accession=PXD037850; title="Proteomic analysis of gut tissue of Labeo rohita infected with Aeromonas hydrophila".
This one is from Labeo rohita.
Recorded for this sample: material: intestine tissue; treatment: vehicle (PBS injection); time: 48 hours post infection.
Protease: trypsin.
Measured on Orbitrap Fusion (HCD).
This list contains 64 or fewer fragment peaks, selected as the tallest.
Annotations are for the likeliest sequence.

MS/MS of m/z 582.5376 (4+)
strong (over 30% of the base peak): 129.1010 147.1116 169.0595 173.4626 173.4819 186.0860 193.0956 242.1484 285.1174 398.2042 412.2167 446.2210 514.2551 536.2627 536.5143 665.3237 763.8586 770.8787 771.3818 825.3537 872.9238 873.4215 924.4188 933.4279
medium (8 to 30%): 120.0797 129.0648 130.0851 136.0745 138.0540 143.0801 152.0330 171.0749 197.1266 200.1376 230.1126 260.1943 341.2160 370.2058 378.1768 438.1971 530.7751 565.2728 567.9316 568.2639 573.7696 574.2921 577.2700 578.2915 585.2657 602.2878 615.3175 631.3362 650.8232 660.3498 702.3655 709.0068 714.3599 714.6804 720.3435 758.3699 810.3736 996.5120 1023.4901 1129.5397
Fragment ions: {"147.1116": "y1", "446.2210": "y4", "631.3362": "y6", "702.3655": "y7", "1129.5397": "y12", "565.2728": "y12(2+)", "714.3599": "y15(2+)", "770.8787": "y16(2+)", "514.2551": "y16(3+)", "872.9238": "y18(2+)", "714.6804": "y22(3+)", "536.2627": "y22(4+)", "186.0860": "b2", "720.3435": "b15(2+)", "129.1010": "y1-H2O", "130.0851": "y1-NH3", "169.0595": "b2-NH3", "285.1174": "internal P(+15.99)GN", "370.2058": "internal KGPS", "412.2167": "internal P(+15.99)GP(+15.99)K", "602.2878": "internal P(+15.99)GNIGF", "120.0797": "imm. F", "536.5143": "y22(4+) 13C", "771.3818": "y16(2+) 13C", "873.4215": "y18(2+) 13C"}
Call: GQP(+15.99)GNIGFP(+15.99)GP(+15.99)KGPSGEAGKP(+15.99)GEK
Chance of being right: 35%
Measured neutral mass: 2326.121 Da